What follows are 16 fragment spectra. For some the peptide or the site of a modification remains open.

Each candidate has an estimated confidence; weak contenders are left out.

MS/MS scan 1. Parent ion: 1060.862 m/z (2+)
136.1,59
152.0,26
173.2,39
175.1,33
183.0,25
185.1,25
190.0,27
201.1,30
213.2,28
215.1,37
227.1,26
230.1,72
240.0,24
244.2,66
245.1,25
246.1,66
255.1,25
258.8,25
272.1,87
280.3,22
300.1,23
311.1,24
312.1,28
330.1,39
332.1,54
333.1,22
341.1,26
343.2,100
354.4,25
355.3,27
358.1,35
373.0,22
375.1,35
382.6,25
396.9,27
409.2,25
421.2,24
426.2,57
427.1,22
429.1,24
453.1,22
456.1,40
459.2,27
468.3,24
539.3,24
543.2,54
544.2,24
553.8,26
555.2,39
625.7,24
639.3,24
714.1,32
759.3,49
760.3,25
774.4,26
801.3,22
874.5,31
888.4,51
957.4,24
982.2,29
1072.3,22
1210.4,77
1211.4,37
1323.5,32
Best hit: MNEEIS[Phospho]S[Phospho]DS[Phospho]ESESLAPR
Confidence: 98%
Formula: C74H124N21O43P3S | Taxon: Mus musculus
Ions assigned: y3 (343.2), y2 (272.1), b2 (246.1), y5 (543.2), y8 (888.4), y7 (759.3), y4 (456.1), b3-17 (358.1), b3 (375.1), y1 (175.1), y7 iso1 (760.3), y2-17 (255.1), y5 iso1 (544.2), y9-98 (957.4)

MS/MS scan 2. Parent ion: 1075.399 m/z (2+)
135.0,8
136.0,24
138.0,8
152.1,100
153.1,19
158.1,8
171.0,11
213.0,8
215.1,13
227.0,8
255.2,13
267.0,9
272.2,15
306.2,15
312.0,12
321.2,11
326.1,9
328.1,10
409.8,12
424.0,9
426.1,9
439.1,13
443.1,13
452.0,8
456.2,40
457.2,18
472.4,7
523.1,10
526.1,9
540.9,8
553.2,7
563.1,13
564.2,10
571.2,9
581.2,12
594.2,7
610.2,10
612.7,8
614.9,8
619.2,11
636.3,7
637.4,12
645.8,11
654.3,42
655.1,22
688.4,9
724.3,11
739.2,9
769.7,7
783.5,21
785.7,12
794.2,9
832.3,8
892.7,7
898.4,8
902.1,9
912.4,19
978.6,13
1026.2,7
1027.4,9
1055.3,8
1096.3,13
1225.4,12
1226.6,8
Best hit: not identified

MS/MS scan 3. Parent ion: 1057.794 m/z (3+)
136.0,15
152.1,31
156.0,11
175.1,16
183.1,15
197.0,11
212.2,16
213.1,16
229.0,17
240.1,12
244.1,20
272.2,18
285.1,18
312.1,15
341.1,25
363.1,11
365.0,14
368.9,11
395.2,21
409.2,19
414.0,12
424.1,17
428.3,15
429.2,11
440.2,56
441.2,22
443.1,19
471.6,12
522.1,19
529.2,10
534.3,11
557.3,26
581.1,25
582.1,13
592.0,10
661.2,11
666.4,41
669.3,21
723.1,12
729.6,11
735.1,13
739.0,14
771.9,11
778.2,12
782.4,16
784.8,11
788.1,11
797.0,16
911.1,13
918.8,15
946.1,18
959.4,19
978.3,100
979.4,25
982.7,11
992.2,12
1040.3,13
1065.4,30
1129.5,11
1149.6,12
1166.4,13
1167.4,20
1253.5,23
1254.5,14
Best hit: unassigned

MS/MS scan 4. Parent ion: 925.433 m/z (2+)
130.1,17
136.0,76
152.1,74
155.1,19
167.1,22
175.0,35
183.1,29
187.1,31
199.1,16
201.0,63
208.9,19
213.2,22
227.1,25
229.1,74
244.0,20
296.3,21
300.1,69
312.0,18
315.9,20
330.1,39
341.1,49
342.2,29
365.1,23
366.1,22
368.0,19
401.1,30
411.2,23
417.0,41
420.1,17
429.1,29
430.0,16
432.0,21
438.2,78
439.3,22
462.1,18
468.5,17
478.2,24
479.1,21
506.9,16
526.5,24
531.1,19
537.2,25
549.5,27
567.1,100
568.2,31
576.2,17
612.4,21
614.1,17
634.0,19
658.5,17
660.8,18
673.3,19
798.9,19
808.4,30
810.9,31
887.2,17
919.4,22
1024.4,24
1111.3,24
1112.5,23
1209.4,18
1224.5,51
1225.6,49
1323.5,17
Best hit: VEAEVLSTDIQPS[Phospho]PER
Confidence: 99%
Formula: C75H125N20O32P | Taxon: Mus musculus
Ions assigned: y5-98 (567.1), b2 (229.1), b3 (300.1), a2 (201.0), y11-98 (1224.5), y11-98 iso1 (1225.6), y1 (175.0), y4 (568.2), y3 (401.1), y7-98 (808.4), b4 (429.1), y9-98 (1024.4), y10 (1209.4)

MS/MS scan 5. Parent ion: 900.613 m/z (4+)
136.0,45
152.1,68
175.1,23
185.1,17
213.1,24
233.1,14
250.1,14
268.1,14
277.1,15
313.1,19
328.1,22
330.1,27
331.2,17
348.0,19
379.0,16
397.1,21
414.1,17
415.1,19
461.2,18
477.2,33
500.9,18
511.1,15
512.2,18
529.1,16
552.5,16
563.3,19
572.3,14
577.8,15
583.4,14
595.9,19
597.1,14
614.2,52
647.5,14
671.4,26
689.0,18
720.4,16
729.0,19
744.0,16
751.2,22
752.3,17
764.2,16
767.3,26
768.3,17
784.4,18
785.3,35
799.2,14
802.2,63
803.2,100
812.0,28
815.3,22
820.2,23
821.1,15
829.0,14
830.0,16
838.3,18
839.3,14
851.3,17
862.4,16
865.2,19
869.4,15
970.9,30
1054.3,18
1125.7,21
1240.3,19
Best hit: DPDSNPYSLLDNTES[Phospho]DQTADTDASESHHSTNR
Confidence: 55%
Alternative assignments: DPDSNPYS[Phospho]LLDNTESDQTADTDASESHHSTNR [15%]; DPDSNPYSLLDNTESDQT[Phospho]ADTDASESHHSTNR [10%]; DPDSNPYSLLDNT[Phospho]ESDQTADTDASESHHSTNR [10%]
Taxon: Mus musculus
Ions assigned (top candidate): y5 (614.2), immonium Y (136.0), y4 (477.2), y18-98^2+ (970.9), y12^2+ (671.4), b2 (213.1), y1 (175.1), b3 (328.1), y6 (751.2), b4-18 (397.1), y10 (1125.7), y13^2+ (729.0), b4 (415.1), y10^2+ (563.3), b5-17 (512.2), y7 (838.3), y9 (1054.3), a2 (185.1), b5 (529.1), b5-18 (511.1)

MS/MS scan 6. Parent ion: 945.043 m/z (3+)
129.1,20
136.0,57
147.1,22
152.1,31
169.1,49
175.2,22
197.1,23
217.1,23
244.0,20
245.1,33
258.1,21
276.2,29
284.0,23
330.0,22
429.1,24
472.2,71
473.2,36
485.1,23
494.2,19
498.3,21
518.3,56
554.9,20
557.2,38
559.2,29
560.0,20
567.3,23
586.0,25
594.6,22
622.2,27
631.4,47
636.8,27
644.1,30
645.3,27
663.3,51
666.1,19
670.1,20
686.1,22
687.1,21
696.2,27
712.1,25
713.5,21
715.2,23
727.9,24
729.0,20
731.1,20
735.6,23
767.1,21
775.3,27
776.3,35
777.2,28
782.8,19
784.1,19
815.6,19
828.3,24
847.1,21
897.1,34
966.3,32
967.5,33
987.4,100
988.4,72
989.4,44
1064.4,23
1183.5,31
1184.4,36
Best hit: DENERAS[Phospho]LS[Phospho]PM[Oxidation]DEPVPDSESPVEK
Confidence: 99%
Formula: C109H175N29O53P2S | Taxon: Mus musculus
Ions assigned: y9 (987.4), y9 iso1 (988.4), y4 (472.2), b2 (245.1), y11 (1183.5), b5 (644.1), y2 (276.2), y5 (559.2), y7 (775.3), b6 (715.2), b9-98 or b18-18^2+ (1064.4), a2 (217.1), y1 (147.1), b8^2+ (498.3), y2-18 (258.1), y1-18 (129.1), y9^2+ (494.2), y20^3+ (782.8)

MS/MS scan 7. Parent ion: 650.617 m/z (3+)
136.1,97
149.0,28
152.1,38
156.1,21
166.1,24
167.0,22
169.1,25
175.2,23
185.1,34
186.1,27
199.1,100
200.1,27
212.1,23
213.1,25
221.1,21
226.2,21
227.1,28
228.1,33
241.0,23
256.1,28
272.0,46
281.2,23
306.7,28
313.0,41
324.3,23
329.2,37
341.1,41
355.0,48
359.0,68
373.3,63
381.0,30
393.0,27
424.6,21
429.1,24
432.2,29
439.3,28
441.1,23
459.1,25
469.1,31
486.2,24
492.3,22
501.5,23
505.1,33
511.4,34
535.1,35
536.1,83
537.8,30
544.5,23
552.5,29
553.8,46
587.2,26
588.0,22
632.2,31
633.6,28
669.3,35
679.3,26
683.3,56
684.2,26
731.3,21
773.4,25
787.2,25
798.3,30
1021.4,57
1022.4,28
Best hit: not identified

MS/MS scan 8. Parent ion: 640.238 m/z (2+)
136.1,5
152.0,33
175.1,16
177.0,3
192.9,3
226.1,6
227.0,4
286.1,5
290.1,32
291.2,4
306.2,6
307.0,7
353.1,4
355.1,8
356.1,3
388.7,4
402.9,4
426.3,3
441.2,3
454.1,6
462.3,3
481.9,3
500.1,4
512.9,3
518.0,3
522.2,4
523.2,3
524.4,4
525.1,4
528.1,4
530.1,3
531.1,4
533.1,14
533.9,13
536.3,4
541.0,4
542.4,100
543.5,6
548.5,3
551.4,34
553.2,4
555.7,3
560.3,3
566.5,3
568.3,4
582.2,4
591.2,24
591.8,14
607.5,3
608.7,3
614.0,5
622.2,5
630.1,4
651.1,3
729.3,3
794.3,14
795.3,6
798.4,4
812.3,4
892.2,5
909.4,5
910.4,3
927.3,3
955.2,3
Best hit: RES[Phospho]VVS[Phospho]GDDR
Confidence: 99%
Formula: C43H76N16O25P2 | Taxon: Mus musculus
Ions assigned: y2 (290.1), parent-98^2+ (591.2), y1 (175.1), b3-98 (355.1), b4-98 (454.1), b2 (286.1), b8-98 (892.2), y5-98 (531.1), y6-98 (630.1), y7-98 (729.3), y4 (462.3), b3-98 iso1 (356.1)

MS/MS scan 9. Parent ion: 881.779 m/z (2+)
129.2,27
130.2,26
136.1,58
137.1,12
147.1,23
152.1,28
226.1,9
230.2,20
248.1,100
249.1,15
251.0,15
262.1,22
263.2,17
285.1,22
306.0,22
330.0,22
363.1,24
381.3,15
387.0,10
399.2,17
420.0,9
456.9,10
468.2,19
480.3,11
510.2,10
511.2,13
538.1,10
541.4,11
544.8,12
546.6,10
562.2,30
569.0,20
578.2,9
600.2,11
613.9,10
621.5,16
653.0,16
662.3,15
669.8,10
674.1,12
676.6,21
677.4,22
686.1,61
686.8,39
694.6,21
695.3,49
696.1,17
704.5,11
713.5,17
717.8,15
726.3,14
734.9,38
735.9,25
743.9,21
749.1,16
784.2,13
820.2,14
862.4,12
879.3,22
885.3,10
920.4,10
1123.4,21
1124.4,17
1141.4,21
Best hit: RKNS[Phospho]T[Phospho]S[Phospho]GS[Phospho]DFDTK
Confidence: 99%
Formula: C58H99N19O36P4 | Taxon: Mus musculus
Ions assigned: y2 (248.1), a1 or y1-18 (129.2), y3 (363.1), y1 (147.1), b2 (285.1), b4-98 (468.2), b3 (399.2), y4 (510.2)

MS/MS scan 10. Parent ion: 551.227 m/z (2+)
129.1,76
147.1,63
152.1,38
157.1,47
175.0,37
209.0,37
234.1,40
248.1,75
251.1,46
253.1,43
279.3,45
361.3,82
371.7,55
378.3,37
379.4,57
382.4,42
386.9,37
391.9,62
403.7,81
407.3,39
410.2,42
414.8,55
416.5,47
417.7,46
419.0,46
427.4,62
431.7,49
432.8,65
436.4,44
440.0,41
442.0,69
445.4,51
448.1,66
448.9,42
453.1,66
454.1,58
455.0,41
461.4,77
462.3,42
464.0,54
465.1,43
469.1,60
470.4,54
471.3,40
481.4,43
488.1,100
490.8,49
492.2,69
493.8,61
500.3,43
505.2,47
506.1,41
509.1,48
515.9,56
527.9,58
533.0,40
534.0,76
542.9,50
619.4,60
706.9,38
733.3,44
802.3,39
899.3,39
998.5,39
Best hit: none found

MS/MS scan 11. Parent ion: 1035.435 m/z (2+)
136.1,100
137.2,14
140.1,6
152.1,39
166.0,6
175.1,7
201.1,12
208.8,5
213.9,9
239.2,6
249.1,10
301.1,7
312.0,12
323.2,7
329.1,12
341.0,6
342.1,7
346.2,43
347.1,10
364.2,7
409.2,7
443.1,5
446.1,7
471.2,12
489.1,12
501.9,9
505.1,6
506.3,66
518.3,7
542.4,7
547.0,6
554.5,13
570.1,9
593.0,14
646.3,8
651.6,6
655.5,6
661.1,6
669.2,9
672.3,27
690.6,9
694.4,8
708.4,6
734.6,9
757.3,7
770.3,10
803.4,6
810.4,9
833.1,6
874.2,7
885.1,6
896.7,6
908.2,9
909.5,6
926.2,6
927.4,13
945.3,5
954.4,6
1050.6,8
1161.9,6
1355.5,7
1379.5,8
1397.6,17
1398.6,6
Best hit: ISYIPDEEVSS[Phospho]PS[Phospho]PPHR
Confidence: 90%
Alternative assignments: ISYIPDEEVS[Phospho]SPS[Phospho]PPHR [10%]
Formula: C84H130N22O35P2 | Taxon: Mus musculus
Ions assigned (top candidate): immonium Y (136.1), y4 (506.3), b3-18 (346.2), y6-98 or b6-17 (672.3), b12 (1397.6), b2 (201.1), y2 (312.0), y6 (770.3), b12-18 (1379.5), b3 (364.2), y1 (175.1), y3 (409.2), y12-98 (1398.6)

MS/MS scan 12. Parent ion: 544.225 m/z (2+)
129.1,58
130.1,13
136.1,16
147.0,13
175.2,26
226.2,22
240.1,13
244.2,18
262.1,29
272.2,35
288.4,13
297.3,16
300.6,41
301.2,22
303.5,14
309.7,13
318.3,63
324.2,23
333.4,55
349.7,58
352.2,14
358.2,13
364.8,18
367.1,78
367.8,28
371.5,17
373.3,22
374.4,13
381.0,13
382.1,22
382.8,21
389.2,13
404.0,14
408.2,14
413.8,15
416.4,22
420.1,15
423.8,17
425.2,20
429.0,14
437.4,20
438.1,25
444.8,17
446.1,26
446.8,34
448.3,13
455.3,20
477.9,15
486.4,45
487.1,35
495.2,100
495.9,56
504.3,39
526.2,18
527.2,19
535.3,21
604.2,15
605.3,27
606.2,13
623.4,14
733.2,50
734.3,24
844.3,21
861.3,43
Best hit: KQES[Phospho]SGESR
Confidence: 95%
Formula: C38H67N14O21P | Taxon: Mus musculus
Ions assigned: parent-98^2+ (495.2), y7-98^2+ (367.1), y7-98 (733.2), y8-98 (861.3), b6-98^2+ (300.6), y2 (262.1), y1 (175.2), y7-98 iso1 (734.3), y7^2+ (416.4), b4-98 (455.3), y6-98 (604.2), a3 (358.2), b2-17 (240.1), y4 (448.3)

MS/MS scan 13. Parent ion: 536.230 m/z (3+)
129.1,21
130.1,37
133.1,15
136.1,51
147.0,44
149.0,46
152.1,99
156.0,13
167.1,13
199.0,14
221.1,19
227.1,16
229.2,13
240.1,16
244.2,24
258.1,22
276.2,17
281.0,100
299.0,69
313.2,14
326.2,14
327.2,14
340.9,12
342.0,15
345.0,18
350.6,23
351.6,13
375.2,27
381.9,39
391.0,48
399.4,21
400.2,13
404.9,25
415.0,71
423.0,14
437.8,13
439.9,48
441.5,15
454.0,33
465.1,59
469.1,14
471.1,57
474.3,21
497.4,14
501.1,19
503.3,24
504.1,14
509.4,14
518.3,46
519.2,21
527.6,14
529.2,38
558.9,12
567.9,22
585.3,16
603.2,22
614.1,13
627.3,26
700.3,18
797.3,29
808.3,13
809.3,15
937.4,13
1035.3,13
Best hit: RSS[Phospho]SELS[Phospho]PEVVEK
Confidence: 50%
Alternative assignments: RSSS[Phospho]ELS[Phospho]PEVVEK [45%]
Taxon: Mus musculus
Ions assigned (top candidate): b9-98^2+ (518.3), y1 (147.0), b5-98 (529.2), b8-98^2+ or b7^2+ (454.0), y3 (375.2), b5 (627.3), b2 (244.2), y6^2+ (350.6), y2-18 (258.1), y5 (603.2), a1 or y1-18 (129.1), y4 (474.3), y6 (700.3), y2 (276.2), b2-17 (227.1), y5-18 (585.3), b7-98 (809.3), b3-98 (313.2), b9-98 (1035.3)

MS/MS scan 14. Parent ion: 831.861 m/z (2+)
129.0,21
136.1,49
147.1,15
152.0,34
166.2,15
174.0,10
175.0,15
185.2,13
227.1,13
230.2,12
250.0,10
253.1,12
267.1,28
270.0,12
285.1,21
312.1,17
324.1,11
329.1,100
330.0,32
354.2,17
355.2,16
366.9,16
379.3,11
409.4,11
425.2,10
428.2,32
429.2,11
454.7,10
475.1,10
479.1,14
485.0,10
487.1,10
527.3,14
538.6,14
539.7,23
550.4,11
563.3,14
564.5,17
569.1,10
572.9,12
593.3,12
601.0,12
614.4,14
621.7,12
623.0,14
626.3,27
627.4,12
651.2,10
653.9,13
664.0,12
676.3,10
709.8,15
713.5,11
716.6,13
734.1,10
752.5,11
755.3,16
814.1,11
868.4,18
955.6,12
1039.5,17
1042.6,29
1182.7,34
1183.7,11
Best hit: SS[Phospho]QS[Phospho]ASSLEVVVPGR
Confidence: 50%
Alternative assignments: S[Phospho]SQS[Phospho]ASSLEVVVPGR [40%]
Taxon: Mus musculus
Ions assigned (top candidate): y3 (329.1), y12-98 (1182.7), y4 (428.2), y10 (1042.6), y6 (626.3), b3-98 (285.1), y8 (868.4), y3-17 (312.1), y7 (755.3), y1 (175.0), y5 (527.3), y6 iso1 (627.4), y9 (955.6), y12-98 iso1 (1183.7), y4 iso1 (429.2)

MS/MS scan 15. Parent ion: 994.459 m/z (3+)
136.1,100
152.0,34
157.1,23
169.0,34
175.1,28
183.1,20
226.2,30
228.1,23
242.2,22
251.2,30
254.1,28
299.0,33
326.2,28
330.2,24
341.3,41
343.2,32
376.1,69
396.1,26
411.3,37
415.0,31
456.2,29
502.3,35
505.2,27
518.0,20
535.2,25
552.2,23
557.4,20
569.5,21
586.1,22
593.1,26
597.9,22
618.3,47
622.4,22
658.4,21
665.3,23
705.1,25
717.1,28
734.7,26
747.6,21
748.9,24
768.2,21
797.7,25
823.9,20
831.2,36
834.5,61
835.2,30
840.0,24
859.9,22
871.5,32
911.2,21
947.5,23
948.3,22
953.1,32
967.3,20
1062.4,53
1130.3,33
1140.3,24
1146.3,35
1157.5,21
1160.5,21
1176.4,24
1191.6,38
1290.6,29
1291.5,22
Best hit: QTLINIPALNDS[Phospho]DSEVEDISEIESNR
Confidence: 50%
Alternative assignments: QTLINIPALNDSDS[Phospho]EVEDISEIESNR [40%]; QT[Phospho]LINIPALNDSDSEVEDISEIESNR [5%]
Taxon: Mus musculus
Ions assigned (top candidate): y3 (376.1), y7 or b8-17 (834.5), y9 (1062.4), y5 (618.3), y10 (1191.6), b3 (343.2), b4 (456.2), y11 (1290.6), y1 (175.1), b3-17 (326.2), y4 (505.2), y8 (947.5), y1-18 (157.1), b5-18 (552.2), y11 iso1 (1291.5), y21-98^2+ (1157.5)

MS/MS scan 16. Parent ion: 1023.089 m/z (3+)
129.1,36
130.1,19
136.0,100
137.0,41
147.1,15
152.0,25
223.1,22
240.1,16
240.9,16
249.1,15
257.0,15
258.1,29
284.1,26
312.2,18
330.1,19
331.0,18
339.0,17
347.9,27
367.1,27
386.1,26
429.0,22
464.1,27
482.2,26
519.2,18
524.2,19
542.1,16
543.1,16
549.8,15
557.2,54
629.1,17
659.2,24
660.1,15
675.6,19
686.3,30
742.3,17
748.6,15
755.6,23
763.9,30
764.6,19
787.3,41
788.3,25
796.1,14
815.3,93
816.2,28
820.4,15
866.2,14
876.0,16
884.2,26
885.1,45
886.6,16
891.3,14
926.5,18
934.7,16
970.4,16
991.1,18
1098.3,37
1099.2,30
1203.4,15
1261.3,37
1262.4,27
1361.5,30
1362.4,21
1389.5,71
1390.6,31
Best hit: RGGGGGDEEPGEYQHIQTESPES[Phospho]ADEQK
Confidence: 85%
Alternative assignments: RGGGGGDEEPGEYQHIQTES[Phospho]PESADEQK [10%]
Formula: C121H184N37O55P | Taxon: Mus musculus
Ions assigned (top candidate): immonium Y (136.0), b9 (815.3), b14 (1389.5), b7 (557.2), b12 (1098.3), b13 (1261.3), a1 or y1-18 (129.1), b14 iso1 (1390.6), b8 (686.3), b15^2+ (763.9), b12 iso1 (1099.2), y2-17 (258.1), b9 iso1 (816.2), b5-18 (367.1), b13 iso1 (1262.4), b17^2+ or a10 (884.2), y3-18 (386.1), y6-98 (659.2), y6-98^2+ (330.1), y4 (519.2), b18^2+ (934.7), b16^2+ (820.4), y2-18 (257.0), b12^2+ (549.8), y1 (147.1)

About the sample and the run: Source organism: Mus musculus. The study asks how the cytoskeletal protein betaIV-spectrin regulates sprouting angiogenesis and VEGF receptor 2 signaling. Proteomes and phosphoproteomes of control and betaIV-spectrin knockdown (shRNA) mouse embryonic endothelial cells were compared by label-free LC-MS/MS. Run on Orbitrap Fusion Lumos. The fragment scans are low resolution (about ±0.5 m/z).